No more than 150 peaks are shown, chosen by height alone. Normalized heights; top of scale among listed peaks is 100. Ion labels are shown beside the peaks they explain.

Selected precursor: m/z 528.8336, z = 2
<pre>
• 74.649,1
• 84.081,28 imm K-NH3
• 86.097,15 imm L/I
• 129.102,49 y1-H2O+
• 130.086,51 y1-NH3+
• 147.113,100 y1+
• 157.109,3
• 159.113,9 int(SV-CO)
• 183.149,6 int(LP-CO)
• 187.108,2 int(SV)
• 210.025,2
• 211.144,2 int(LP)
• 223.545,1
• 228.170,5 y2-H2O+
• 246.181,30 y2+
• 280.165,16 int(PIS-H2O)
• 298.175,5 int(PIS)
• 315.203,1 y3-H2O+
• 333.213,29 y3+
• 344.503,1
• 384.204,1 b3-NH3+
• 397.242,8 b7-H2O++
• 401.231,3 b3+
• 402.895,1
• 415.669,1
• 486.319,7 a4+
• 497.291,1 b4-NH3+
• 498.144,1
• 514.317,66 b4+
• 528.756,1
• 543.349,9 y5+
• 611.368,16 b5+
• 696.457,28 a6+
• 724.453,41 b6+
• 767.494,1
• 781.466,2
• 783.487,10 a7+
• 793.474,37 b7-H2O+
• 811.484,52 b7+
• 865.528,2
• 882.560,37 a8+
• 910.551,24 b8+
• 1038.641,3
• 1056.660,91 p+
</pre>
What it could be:
1. RIMLPISVK (0.99)
Modifications: none; Molecular formula: C48H89N13O11S; Mass error: +0.1 ppm; Matched intensity: 97%; Taxon: Nitrososphaera viennensis; Observed mass: 1055.653 Da; Residues the ladder does not order: R1-M3

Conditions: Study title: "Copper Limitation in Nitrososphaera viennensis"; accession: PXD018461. In terms of species, the sample is from Nitrososphaera viennensis EN76. Conditions of this sample: strain: EN76; material: cells; treatment: copper limitation (TETA chelator); time: 13 days; extract: TRIzol protein extract. The proteins were cleaved with trypsin. MS used: Q Exactive Plus. The peak lists were processed by MaxQuant, which moves fragments of known charge to their 1+ m/z.